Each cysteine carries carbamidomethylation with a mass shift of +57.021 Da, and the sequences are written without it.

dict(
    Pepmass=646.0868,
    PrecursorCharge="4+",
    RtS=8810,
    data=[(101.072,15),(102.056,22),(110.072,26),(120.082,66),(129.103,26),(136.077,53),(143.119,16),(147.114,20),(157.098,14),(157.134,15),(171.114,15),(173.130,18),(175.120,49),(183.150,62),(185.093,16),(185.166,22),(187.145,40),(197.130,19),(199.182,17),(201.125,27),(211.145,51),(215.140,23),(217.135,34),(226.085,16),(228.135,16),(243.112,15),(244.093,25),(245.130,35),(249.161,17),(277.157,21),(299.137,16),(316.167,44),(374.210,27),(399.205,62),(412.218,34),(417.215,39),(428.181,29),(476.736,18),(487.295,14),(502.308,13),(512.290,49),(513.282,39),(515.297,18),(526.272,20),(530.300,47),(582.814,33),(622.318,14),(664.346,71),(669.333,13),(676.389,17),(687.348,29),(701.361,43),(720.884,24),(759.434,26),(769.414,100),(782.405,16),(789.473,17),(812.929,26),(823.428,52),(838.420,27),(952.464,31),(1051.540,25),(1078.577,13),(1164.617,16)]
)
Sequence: PFATIPSNESPLYLVNHGESGPVR
Certainty: secure, 99%
Mods: none; Theoretical neutral mass: 2580.2973 Da; From protein: Protein transport protein Sec24D (SEC24D, O94855); Taxon: Homo sapiens; Stretches of unproven order: P1-F2, P6-E9, G18-E19, S20-V23
Annotated peaks: 102.06 is imm E, 110.07 is imm H, 120.08 is imm F, 136.08 is imm Y, 157.10 is internal-PS-CO, 175.12 is y1, 183.15 is internal-IP-CO, 185.09 is internal-PS, 187.15 is internal-TI-CO, 197.13 is internal-PV, 211.15 is internal-IP, 215.14 is internal-TI, 217.14 is a2, 226.09 is internal-NE-H2O, 244.09 is internal-NE, 245.13 is b2, 249.16 is internal-LY-CO, 277.16 is internal-LY, 299.14 is internal-PSN, 316.17 is b3, 374.21 is internal-PLY, 399.21 is b4-H2O, 412.22 is internal-IPSN, 417.22 is b4, 428.18 is internal-PSNE, 476.74 is y9 2+, 487.30 is internal-PLYL, 502.31 is a5, 512.29 is b5-H2O, 513.28 is y14 3+, 515.30 is y5, 526.27 is y10 2+, 530.30 is b5, 582.81 is y11 2+, 664.35 is y12 2+, 701.36 is y7, 720.88 is y13 2+, 769.41 is y14 2+, 812.93 is y15 2+, 838.42 is y8, 952.46 is y9, 1051.54 is y10, 1164.62 is y11

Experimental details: The sample comes from Homo sapiens. Digested with trypsin. Fragmentation type: HCD.